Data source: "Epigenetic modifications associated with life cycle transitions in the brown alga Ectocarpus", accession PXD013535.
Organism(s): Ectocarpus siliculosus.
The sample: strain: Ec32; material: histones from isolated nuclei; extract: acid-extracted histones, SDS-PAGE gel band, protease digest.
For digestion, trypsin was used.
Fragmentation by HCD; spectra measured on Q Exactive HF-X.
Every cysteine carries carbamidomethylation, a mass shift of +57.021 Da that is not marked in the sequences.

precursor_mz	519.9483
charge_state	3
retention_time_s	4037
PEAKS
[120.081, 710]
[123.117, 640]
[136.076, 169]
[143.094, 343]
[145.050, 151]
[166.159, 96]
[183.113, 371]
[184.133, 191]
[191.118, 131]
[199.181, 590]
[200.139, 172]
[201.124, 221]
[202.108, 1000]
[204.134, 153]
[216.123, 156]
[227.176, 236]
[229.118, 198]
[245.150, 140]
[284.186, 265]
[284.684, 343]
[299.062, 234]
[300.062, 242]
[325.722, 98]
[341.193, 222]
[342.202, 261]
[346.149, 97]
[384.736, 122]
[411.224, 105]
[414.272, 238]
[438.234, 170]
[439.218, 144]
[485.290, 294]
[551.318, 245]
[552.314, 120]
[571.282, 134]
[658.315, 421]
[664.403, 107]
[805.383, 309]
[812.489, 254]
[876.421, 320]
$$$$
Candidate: QVDILLAFSTEHGK (0.90)
PTMs: none
Formula: C70H112N18O22
Calculated mass: 1556.8199 Da
Mass error: +2.1 ppm
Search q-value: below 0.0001
From protein: Small ribosomal subunit protein bS18c (rps18, D1J7B6)
Location: 56-69
Measured neutral mass: 1556.823 Da
Labelled peaks: 120.081 [imm F] | 200.139 [a2] | 204.134 [y2] | 341.193 [y3] | 342.202 [internal DIL] | 438.234 [b4-18] | 439.218 [b4-17] | 551.318 [b5-18] | 571.282 [y5] | 658.315 [y6] | 664.403 [b6-18] | 805.383 [y7] | 876.421 [y8]